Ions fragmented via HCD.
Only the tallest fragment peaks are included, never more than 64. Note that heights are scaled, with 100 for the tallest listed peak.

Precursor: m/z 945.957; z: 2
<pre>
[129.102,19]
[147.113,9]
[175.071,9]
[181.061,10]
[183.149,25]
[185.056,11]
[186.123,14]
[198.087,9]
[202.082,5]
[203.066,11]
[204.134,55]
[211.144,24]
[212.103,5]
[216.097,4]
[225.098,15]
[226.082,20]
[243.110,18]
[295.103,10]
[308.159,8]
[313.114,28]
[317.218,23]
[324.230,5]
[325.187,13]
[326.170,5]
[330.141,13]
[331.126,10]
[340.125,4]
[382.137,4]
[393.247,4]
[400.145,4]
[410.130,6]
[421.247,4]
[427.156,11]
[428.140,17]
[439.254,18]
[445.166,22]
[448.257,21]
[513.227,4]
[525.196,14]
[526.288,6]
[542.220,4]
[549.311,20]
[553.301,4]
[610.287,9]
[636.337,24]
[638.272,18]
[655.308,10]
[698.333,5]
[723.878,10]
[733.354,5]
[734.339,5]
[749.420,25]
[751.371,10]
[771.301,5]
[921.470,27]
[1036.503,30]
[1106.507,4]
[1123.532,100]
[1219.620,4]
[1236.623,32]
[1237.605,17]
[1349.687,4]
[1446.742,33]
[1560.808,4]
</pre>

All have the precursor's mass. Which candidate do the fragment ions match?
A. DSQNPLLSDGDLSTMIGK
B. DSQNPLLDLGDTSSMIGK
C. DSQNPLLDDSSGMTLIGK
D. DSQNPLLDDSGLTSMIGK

(A)
In terms of matched b and y ions, the counts are 20 for A, 15 for B, 14 for C and 17 for D.

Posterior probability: 0.99
Ion assignments:
147.113 → y1
204.134 → y2
317.218 → y3
448.257 → y4
549.311 → y5
636.337 → y6
749.420 → y7
921.470 → y9
1036.503 → y10
1123.532 → y11
1236.623 → y12
1349.687 → y13
1446.742 → y14
723.878 → y14 2+
1560.808 → y15
203.066 → b2
331.126 → b3
445.166 → b4
542.220 → b5
655.308 → b6
129.102 → y1-H2O
186.123 → y2-H2O
1106.507 → y11-NH3
610.287 → y12-NH3 2+
185.056 → b2-H2O
313.114 → b3-H2O
427.156 → b4-H2O
428.140 → b4-NH3
525.196 → b5-NH3
638.272 → b6-NH3
751.371 → b7-NH3
175.071 → a2
183.149 → int. PL-CO
198.087 → int. SQ-H2O
211.144 → int. PL
212.103 → int. NP
216.097 → int. SQ
243.110 → int. QN
324.230 → int. PLL
325.187 → int. NPL
330.141 → int. SQN
526.288 → int. PLLSD